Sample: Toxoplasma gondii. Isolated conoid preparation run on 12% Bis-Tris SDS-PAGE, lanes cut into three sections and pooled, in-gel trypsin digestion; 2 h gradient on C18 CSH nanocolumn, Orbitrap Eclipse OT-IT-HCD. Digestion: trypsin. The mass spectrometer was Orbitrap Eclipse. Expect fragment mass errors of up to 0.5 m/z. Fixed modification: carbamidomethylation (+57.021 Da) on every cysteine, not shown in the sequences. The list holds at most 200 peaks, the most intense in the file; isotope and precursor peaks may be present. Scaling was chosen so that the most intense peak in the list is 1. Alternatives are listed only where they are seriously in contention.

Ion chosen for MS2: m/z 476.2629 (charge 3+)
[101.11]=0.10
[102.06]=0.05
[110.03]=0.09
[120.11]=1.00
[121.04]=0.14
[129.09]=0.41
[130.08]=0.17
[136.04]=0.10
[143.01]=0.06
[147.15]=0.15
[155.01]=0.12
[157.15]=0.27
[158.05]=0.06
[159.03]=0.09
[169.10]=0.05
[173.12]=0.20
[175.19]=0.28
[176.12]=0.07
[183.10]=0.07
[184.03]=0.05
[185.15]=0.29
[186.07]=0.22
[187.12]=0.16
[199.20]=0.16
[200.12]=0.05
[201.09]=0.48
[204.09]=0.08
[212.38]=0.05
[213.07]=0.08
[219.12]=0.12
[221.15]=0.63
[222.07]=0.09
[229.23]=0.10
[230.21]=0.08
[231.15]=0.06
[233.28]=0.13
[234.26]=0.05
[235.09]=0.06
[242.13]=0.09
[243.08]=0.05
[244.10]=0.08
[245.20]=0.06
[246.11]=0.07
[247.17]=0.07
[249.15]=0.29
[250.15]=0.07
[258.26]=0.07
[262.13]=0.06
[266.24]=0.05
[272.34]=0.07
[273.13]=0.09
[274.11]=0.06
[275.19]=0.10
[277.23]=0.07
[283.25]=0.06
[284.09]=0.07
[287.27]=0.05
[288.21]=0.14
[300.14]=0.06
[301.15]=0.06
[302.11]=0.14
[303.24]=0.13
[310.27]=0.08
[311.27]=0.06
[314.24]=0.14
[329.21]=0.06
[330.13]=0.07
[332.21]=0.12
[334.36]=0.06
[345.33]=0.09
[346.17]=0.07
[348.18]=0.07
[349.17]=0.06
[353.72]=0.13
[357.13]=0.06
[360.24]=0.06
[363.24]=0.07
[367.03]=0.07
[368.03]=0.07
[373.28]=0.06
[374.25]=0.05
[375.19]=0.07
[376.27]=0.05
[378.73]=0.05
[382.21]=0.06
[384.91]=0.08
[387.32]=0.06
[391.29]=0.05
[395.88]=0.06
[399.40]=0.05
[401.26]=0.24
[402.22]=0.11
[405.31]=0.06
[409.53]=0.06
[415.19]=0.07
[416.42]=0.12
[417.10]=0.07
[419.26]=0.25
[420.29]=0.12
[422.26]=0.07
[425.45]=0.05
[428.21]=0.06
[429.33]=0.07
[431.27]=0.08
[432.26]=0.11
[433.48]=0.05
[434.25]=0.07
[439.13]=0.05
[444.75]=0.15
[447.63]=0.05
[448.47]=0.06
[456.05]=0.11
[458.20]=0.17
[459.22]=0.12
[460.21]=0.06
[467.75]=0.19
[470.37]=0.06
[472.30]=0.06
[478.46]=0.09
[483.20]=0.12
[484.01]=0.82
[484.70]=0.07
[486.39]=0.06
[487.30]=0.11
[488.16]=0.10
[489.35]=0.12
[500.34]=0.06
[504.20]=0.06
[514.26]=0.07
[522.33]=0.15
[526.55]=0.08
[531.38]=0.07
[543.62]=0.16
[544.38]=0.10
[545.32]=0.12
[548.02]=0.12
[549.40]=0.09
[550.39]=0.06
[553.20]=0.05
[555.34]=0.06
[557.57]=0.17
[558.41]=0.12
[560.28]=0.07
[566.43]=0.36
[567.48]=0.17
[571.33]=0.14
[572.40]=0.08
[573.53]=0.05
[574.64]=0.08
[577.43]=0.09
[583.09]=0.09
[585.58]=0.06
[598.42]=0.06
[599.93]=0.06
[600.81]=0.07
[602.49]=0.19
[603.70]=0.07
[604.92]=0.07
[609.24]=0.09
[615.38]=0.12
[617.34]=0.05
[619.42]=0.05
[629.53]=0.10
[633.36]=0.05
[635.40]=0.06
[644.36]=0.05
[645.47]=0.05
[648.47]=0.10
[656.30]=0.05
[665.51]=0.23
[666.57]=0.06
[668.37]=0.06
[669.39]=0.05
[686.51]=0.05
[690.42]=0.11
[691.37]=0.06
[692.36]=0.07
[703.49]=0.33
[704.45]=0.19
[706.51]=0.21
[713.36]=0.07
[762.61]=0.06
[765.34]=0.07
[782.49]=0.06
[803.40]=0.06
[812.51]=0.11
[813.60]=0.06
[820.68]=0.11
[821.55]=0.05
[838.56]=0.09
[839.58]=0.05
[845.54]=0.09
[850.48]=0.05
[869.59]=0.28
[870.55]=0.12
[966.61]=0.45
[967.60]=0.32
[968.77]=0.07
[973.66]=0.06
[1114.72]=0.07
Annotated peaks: 147.15 -> y_1+ +K, 275.19 -> y_2+ +K, 332.21 -> y_3+ +G, 419.26 -> y_4+ +S, 566.43 -> y_5+ +F, 665.51 -> y_6+ +V, 812.51 -> y_7+ +F, 869.59 -> y_8+ +G, 966.61 -> y_9+ +P, 484.01 -> y_9++, 557.57 -> y_10++ +F, 185.15 -> b_2+ +IA, 314.24 -> b_3+ +E, 615.38 -> b_6+ +FPG, 129.09 -> y_1-H2O+, 549.40 -> y_5-NH3+, 648.47 -> y_6-NH3+ or y_12-H2O++, 120.11 -> immonium F, 567.48 -> y_5+ isotope, 666.57 -> y_6+ isotope, 813.60 -> y_7+ isotope, 870.55 -> y_8+ isotope, 967.60 -> y_9+ isotope
Suggested sequence: IAEFPGFVFSGKK
Posterior probability: 0.99
Chemical formula: C70H103N15O17
Precursor error: +0.9 ppm
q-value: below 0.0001
Source protein: WD domain, G-beta repeat-containing protein (TGME49_312260, A0A125YNP4)
Protein positions: 345-357
Species: Toxoplasma gondii
Neutral mass: 1425.767 Da
Order not fixed by the main ion series: I1-A2